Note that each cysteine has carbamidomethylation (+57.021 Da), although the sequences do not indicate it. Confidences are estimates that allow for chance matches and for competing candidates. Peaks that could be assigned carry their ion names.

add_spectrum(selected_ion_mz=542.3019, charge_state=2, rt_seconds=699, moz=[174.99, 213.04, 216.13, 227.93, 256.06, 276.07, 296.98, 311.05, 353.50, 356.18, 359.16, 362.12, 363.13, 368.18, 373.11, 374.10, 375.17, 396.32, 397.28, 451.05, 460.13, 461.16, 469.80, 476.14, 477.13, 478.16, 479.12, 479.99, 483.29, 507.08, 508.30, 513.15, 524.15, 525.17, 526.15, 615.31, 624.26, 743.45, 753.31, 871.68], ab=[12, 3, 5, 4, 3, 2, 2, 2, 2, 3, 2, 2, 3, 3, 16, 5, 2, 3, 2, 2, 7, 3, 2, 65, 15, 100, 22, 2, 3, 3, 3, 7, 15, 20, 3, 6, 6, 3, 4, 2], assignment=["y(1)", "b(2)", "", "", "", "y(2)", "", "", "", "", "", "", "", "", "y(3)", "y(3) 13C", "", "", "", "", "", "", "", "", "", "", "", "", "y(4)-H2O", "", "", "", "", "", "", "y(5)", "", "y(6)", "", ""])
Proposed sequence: [+42.0106]-AVQQNKPTR, 90%
Mods: acetylation on the N-terminus
Molecular formula: C45H78N16O15
Cleavages seen: 6 of 8
Source protein: Large ribosomal subunit protein bL32 (rpmF, P0A7N5)
Protein positions: 2-10
Precursor neutral mass: 1082.589 Da
Stretches of unproven order: A1-V2, N5-K6

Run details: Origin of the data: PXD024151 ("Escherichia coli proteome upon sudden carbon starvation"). The sample was prepared from Escherichia coli. Conditions of this sample: material: cells. enzyme=trypsin. Instrument used: LTQ Orbitrap Elite. Fragmentation used: CID. Fragments were measured at unit resolution, so match them within 0.5 m/z.